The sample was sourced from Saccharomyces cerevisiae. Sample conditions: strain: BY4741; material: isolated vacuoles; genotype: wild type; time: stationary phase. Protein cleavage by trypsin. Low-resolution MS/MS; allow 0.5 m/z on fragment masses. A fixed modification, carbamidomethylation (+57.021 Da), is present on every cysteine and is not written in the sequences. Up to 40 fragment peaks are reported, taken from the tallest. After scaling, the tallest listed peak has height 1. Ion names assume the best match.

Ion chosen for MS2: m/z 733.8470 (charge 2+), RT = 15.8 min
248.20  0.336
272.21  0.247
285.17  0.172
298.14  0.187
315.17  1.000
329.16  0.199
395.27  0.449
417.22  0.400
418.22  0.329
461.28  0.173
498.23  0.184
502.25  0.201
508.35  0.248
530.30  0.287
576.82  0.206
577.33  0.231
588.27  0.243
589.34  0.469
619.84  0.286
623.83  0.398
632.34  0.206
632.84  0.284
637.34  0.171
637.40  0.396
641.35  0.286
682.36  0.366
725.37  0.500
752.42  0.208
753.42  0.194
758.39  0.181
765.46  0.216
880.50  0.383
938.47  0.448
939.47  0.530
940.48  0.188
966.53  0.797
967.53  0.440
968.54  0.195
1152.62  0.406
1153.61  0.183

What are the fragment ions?
248.20 is y2 +TK, 395.27 is y3 +F, 508.35 is y4 +L, 637.40 is y5 +E, 765.46 is y6 +Q, 966.53 is y8 +SN, 1152.62 is y9 +W, 576.82 is y9 2+, 641.35 is y10 2+ +E, 315.17 is b3 +NAE, 588.27 is b5 +WS, 632.34 is y10-H2O 2+, 298.14 is b3-NH3, 967.53 is y8 M+1, 1153.61 is y9 M+1

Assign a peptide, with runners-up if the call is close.
NAEWSNQELFTK (confidence 0.99)

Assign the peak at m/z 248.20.
m/z 248.20 is identified as y2, representing the last 2 residues (TK), charge 1+.